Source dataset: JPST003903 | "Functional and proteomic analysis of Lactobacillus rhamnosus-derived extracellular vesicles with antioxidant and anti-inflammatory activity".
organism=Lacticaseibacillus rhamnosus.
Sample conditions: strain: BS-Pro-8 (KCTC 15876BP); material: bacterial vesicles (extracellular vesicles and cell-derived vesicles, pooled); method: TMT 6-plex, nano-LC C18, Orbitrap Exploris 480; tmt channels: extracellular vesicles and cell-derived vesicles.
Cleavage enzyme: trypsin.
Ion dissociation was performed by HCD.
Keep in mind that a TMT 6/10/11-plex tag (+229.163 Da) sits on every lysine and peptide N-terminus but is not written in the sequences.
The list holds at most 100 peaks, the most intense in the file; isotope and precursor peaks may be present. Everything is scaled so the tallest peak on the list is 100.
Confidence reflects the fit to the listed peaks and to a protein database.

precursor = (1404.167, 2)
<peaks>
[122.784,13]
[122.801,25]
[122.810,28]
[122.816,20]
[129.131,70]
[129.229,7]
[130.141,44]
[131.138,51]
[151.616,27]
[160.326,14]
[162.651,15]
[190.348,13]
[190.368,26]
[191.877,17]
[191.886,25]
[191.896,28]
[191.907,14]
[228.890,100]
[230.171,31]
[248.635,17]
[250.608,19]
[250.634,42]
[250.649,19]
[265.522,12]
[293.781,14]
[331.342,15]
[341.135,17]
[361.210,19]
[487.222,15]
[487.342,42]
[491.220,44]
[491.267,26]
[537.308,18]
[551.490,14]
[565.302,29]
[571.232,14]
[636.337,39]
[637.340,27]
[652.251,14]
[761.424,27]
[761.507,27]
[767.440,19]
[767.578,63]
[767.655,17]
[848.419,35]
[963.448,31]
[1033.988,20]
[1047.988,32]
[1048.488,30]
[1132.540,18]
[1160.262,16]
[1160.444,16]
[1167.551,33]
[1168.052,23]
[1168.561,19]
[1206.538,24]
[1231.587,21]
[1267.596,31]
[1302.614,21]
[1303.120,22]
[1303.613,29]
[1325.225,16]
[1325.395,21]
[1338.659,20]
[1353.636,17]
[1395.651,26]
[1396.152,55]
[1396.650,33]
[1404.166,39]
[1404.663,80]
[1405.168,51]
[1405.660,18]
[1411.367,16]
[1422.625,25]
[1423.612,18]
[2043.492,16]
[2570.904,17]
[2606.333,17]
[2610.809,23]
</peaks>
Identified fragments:
361.21: b1 +M
565.30: b3 +GF
636.34: b4 +A
848.42: b6 +PD
963.45: b7 +D
1206.54: b9 +QD
1422.63: b11 +TD
1047.99: b15 2+
1167.55: b18 2+ +PAA
1231.59: b19 2+ +Q
1302.61: b21 2+ +AA
537.31: a3
1395.65: p-NH3 2+
1404.17: p 2+
230.17: tag ion
129.13: reporter
130.14: reporter
131.14: reporter
637.34: b4 M+1
1048.49: b15 2+ M+1
1168.05: b18 2+ M+1
1168.56: b18 2+ M+2
1303.12: b21 2+ M+1
1303.61: b21 2+ M+2
1396.15: p-NH3 2+ M+1
1396.65: p-NH3 2+ M+2
1404.66: p 2+ M+1
1405.17: p 2+ M+2
1405.66: p 2+ M+3
Top candidate: MGFAPDDQDTDADEKPAAQAAAN
Match probability: 0.99
PTMs: only the fixed ones
Chemical formula: C112[13C]8H185N29[15N]2O44S
Monoisotopic mass: 2806.3121 Da
Intensity explained: 46%
Backbone bonds with an ion: 11 of 22
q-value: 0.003
From protein: ATP synthase subunit beta (atpD, A0A171J9P8)
Protein positions: 466-488
Precursor neutral mass: 2806.319 Da
Residues whose order the peaks leave open: G2-F3, P5-D6, Q8-D9, T10-D11, A12-K15, P16-A18, A22-N23